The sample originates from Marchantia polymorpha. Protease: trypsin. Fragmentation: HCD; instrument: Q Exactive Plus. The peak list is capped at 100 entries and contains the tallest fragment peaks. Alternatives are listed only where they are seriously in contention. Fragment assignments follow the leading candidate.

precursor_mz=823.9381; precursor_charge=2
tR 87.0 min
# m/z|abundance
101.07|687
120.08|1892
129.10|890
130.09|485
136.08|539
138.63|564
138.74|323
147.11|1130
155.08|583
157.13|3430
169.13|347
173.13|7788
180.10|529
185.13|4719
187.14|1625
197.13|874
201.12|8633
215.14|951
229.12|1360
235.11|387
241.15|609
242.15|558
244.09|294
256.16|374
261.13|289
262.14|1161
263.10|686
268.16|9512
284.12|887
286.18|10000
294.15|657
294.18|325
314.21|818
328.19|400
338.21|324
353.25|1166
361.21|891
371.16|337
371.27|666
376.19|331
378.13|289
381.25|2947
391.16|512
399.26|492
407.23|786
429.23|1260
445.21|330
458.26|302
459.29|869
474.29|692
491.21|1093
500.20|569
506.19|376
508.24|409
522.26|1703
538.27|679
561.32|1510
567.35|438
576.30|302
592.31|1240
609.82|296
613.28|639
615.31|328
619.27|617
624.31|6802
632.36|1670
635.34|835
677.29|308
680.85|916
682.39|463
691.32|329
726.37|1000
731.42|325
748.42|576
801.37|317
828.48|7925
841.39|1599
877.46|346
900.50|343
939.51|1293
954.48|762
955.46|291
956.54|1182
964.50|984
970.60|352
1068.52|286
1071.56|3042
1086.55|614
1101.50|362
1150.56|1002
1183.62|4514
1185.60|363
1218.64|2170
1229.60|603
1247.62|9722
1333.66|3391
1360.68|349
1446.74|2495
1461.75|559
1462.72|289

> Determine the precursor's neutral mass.
1645.862 Da, which is the difference m/z − 1.00728 multiplied by 2.

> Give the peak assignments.
y1 +K = 147.11, y2 +D = 262.14, y3 +V = 361.21, y4 +L = 474.29, y5 +S = 561.32, y6 +A = 632.36, y7 +V = 731.42, y8 +P = 828.48, y9 +Q = 956.54, y10 +D = 1071.56, y11 +F = 1218.64, y11++ = 609.82, y12 +D = 1333.66, y13 +L = 1446.74, b2 +TV = 201.12, b3 +L = 314.21, b4 +D = 429.23, b5 +F = 576.30, b6 +D = 691.32, b10 = 1086.55, y1-H2O = 129.10, y1-NH3 = 130.09, y9-NH3 = 939.51, b7-H2O = 801.37, a2 = 173.13, int. PVA = 268.16, int. VLD = 328.19, int. LDF = 376.19, int. DFD = 378.13, int. FDQ = 391.16, int. LDFD = 491.21, int. DFDQ = 506.19, int. PVASLV = 567.35, immonium Q = 101.07, immonium F = 120.08

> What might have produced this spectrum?
TVLDFDQPVASLVDK 99%

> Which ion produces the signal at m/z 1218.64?
The peak at m/z 1218.64 is y11: the last 11 residues (FDQPVASLVDK), charge 1+.